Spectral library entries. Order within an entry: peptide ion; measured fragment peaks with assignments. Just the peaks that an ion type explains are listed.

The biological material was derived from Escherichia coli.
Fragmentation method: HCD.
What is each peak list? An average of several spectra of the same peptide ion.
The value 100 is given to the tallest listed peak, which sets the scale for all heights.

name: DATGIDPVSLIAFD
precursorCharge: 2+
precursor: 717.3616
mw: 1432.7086
masses: [120.081, 134.045, 159.076, 169.134, 185.128, 187.072, 191.118, 197.129, 201.123, 219.113, 266.149, 270.108, 272.160, 281.113, 284.160, 286.139, 288.118, 312.155, 314.208, 327.130, 345.141, 352.150, 385.243, 387.188, 397.247, 399.189, 430.228, 440.213, 458.224, 510.328, 555.241, 573.254, 581.364, 769.372, 838.390, 856.411, 951.480, 969.485]
heights: [100.0, 1.9, 10.1, 6.7, 1.6, 12.6, 27.3, 5.9, 5.4, 16.8, 3.3, 3.0, 2.4, 35.3, 4.5, 2.5, 5.2, 3.9, 3.5, 15.6, 7.8, 2.7, 2.0, 8.4, 8.4, 3.4, 4.4, 2.1, 5.9, 5.6, 4.3, 2.7, 2.7, 2.4, 3.2, 3.8, 7.8, 5.5]
annotation: ["imm(F)", "y1", "a2", "int(PV-CO)", "int(IA)", "b2", "int(AF-CO)", "int(PV)", "int(SL)", "int(AF)", "int(PVS-H2O)", "b3-H2O", "int(TGI)", "y2", "int(PVS)", "int(GID)", "b3", "int(DPV)", "int(SLI)", "b4-H2O", "b4", "y3", "int(SLIA)", "int(TGID)", "int(PVSL)", "int(DPVS)", "a5", "b5-H2O", "b5", "int(PVSLI)", "b6-H2O", "b6", "int(PVSLIA)", "b8", "b9-H2O", "b9", "b10-H2O", "b10"]
How sure: 99%

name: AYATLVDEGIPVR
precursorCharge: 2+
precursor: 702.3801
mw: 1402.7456
masses: [102.055, 136.076, 175.119, 207.113, 235.107, 268.165, 306.144, 354.213, 371.239, 389.181, 541.344, 670.391, 785.414, 884.480, 997.570, 1098.609, 1169.652]
heights: [32.8, 100.0, 48.2, 77.1, 60.9, 16.6, 7.8, 20.9, 41.0, 19.3, 26.4, 36.1, 56.5, 61.9, 26.8, 26.0, 14.3]
annotation: ["imm(E)", "imm(Y)", "y1", "a2", "b2", "int(GIP)", "b3", "y3-NH3", "y3", "b4-H2O", "y5", "y6", "y7", "y8", "y9", "y10", "y11"]
How sure: 99%